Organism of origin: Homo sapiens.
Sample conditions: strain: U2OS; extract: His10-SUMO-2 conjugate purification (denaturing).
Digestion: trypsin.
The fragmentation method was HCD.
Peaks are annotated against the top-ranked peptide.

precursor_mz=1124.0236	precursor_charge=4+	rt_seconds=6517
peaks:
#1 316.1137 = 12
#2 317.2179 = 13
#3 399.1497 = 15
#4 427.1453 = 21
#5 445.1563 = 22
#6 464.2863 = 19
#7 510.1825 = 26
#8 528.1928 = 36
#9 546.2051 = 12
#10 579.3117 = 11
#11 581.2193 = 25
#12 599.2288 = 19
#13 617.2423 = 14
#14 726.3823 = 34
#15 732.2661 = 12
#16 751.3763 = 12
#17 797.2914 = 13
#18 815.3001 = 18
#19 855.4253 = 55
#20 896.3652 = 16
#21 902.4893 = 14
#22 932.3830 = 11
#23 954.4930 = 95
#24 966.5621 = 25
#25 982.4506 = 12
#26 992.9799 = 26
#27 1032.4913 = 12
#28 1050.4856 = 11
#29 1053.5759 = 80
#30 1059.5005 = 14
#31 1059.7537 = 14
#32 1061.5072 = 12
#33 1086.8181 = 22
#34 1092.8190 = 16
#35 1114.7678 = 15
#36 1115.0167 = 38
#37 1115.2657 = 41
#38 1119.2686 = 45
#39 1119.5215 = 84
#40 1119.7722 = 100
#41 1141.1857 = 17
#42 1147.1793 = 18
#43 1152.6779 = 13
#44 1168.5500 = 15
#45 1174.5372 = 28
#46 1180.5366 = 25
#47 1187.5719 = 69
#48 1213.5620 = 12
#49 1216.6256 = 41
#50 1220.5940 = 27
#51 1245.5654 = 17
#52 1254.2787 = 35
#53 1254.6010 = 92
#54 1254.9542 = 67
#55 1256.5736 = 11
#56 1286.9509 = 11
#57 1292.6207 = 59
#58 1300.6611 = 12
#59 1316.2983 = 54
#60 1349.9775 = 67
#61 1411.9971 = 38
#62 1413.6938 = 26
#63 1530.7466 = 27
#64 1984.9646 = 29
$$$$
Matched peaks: 317.2179 = y3 +LGK, 464.2863 = y4 +F, 579.3117 = y5 +D, 726.3823 = y6 +F, 855.4253 = y7 +E, 954.4930 = y8 +V, 1216.6256 = y10 +YV, 1530.7466 = y13 +GQE, 1984.9646 = y17, 992.9799 = y17^2, 1061.5072 = y18^2 +H, 1168.5500 = y29^3, 1187.5719 = y30^3 +G, 1220.5940 = y31^3 +V, 1254.2787 = y32^3 +T, 1292.6207 = y33^3 +D, 1316.2983 = y34^3 +A, 1349.9775 = y35^3 +T, 1411.9971 = y37^3 +GE, 316.1137 = b3 +EEG, 445.1563 = b4 +E, 546.2051 = b5 +T, 617.2423 = b6 +A, 732.2661 = b7 +D, 932.3830 = b9 +TV, 1092.8190 = b29^3, 1147.1793 = b30^3 +Y, 427.1453 = b4-H2O, 528.1928 = b5-H2O, 599.2288 = b6-H2O, 815.3001 = b8-H2O, 1245.5654 = b22-H2O^2, 1119.2686 = precursor-H2O^4, 1119.5215 = precursor-NH3^4, 1119.7722 = precursor-NH3^4 13C
Top candidate: EEGETADTVGC(cam)C(cam)SLRVEHINLHPELDGQEYVVEFDFLGK via the M+1 peak 80%; EEGETADTVGC(cam)C(cam)SLRVEHIN(deam)LHPELDGQEYVVEFDFLGK 5%
From protein: DNA topoisomerase 1 (TOP1, P11387)
Position in protein: 494-532
Neutral mass: 4492.065 Da (M+1 peak)